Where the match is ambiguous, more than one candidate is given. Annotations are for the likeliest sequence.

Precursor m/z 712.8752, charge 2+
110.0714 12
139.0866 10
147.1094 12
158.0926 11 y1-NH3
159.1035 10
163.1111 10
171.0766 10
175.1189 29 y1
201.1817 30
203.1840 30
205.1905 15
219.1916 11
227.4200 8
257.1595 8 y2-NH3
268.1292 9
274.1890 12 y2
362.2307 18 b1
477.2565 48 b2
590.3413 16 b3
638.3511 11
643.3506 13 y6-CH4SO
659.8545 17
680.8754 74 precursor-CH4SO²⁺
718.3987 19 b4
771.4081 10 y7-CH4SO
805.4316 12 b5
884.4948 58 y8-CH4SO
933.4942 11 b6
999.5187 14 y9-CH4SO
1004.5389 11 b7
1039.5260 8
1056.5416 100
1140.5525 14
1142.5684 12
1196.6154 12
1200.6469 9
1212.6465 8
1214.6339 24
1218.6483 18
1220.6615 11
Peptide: [+304.2054]-GDLQSQAM[+15.9949]VR [0.99]
Calculated monoisotopic mass: 1423.7396 Da
Precursor mass error: -2.6 ppm
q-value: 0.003
Species: Capra hircus
Observed mass: 1423.736 Da
Order taken from the database: none

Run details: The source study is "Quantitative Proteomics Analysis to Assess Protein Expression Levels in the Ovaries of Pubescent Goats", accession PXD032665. organism=Capra hircus. Sample details: strain: Anhui white goat; material: ovary; itraq mix: prepubertal and pubertal ovaries. The peptides result from digestion with trypsin. Instrument of acquisition: Q Exactive HF.